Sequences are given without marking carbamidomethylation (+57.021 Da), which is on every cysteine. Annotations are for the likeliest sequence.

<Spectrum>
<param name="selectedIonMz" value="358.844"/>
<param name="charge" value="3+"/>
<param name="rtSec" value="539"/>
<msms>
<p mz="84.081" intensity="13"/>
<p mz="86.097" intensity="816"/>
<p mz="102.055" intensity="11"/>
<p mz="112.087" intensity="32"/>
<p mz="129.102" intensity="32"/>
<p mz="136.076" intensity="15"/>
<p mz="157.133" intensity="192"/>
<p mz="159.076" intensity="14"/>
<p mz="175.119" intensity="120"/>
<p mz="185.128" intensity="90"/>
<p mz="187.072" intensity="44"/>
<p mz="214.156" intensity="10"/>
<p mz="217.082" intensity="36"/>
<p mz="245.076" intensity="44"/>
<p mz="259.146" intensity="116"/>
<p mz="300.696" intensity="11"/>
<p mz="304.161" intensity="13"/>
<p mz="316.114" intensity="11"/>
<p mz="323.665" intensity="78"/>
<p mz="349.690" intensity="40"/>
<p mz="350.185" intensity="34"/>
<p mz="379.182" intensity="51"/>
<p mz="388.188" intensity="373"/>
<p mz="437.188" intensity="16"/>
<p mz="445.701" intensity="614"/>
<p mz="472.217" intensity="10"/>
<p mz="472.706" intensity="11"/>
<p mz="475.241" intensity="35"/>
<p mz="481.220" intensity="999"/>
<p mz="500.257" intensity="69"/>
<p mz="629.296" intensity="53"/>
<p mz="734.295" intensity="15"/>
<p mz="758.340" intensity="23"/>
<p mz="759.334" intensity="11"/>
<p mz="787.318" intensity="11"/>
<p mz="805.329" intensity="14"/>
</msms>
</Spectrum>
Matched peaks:
y1 +R 175.119
y2 +E 304.161
y4²⁺ +GR 259.146
y5²⁺ +E 323.665
y6²⁺ +E 388.188
y7²⁺ +D 445.701
y8²⁺ +A 481.220
b2 +LA 185.128
y4-NH3 500.257
y5-NH3 629.296
y6-NH3 758.340
y6-H2O²⁺ 379.182
y7-NH3²⁺ 437.188
y8-H2O²⁺ 472.217
y8-NH3²⁺ 472.706
a2 157.133
internal-AD-CO 159.076
internal-AD 187.072
internal-DE-CO 217.082
internal-DE 245.076
internal-ADE 316.114
imm L/I 86.097
imm E 102.055
imm R-NH3 112.087
Top hit: LADEEGRER - high, 99%
PTMs: none
Elemental formula: C42H71N15O18
Bonds covered: 7 of 8
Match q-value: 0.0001
Neutral mass: 1073.510 Da
Order not shown by the fragments: G6-R7

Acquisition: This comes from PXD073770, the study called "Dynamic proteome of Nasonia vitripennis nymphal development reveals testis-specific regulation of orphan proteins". Sampled organism(s): Nasonia vitripennis. Digest: trypsin. Measurements were performed with Q Exactive HF as the instrument.